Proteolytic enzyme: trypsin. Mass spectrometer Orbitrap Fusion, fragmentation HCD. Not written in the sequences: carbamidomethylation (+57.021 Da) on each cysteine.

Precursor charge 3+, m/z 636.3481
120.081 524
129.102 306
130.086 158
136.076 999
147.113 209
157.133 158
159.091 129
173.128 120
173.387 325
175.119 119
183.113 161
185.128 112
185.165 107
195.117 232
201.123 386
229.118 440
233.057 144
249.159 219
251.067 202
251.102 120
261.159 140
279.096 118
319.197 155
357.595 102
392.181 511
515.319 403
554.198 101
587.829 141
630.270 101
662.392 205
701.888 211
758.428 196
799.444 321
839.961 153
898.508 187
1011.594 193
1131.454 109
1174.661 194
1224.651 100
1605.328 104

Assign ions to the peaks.
y1 (147.113) | y3 (319.197) | y5 (515.319) | y6 (662.392) | y7 (799.444) | y8 (898.508) | y9 (1011.594) | y10 (1174.661) | y10++ (587.829) | y12++ (701.888) | y13++ (758.428) | y14++ (839.961) | b2 (229.118) | b3 (392.181) | y1-H2O (129.102) | y1-NH3 (130.086) | y5-H2O++ (249.159) | a2 (201.123) | int(DY-CO) (251.102) | int(DY) (279.096) | Imm-F (120.081) | Imm-Y (136.076)

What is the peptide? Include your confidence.
1. LDYLDLYLVHFPVATK: near certain, 99%

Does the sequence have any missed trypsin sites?
Missed cleavages: none.

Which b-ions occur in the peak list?
b2 and b3.

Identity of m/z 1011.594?
What appears at m/z 1011.594 is y9, namely the last 9 residues (LVHFPVATK), charge 1+.